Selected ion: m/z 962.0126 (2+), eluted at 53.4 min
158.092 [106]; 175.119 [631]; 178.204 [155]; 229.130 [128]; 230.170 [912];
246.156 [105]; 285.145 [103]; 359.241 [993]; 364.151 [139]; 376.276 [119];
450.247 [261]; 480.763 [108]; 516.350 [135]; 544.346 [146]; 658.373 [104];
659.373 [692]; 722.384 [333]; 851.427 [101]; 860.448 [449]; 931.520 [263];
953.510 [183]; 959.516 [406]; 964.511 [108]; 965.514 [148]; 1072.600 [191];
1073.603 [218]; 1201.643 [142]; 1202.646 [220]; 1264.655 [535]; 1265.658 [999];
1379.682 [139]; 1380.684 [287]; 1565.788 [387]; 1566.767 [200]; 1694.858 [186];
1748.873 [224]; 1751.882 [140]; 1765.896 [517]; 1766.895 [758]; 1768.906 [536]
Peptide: K[+229.1629]WDSNVIETFDIAR
Reliability: strong, 90%
Alternative assignments: [+229.1629]-KWDSNVIETFDIAR, very weak, 5%
Positional isomers that this scan does not fully resolve.
PTMs: a TMT 6/10/11-plex tag on K1 | Molecular formula: C84[13C]4H136N21[15N]O26 | Theoretical neutral mass: 1922.0101 Da | Mass error: +0.3 ppm | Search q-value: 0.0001 | Protein match: START domain-containing protein 10 (Stard10, Q9JMD3) | Position in protein: 94-107 | Observed mass: 1922.011 Da | Stretches of unproven order: K1-W2, S4-N5, T9-D11
Peak identities for the first candidate:
ion	m/z
y1	175.119
y2	246.156
y3	359.241
y6	722.384
y7	851.427
y8	964.511
y11	1264.655
y12	1379.682
b2	544.346
b3	659.373
b5	860.448
b6	959.516
b7	1072.600
b8	1201.643
y1-NH3	158.092
y2-NH3	229.130
a2	516.350
a6	931.520
int(TFD)	364.151
cleaved tag	230.170
b7 13C	1073.603

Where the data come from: Source species: Mus musculus. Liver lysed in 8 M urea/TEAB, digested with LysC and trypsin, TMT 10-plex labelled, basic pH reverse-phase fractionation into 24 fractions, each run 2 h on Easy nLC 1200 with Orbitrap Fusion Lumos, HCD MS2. Recorded for this sample: run type: fraction series; material: liver; genotype: Hlcs floxed; time: 24 h fasted; tmt mix: eGFP-injected control and iCre-injected Hlcs liver knockout; fraction: 2. The proteins underwent trypsin digestion. Setup: Orbitrap Fusion Lumos, HCD.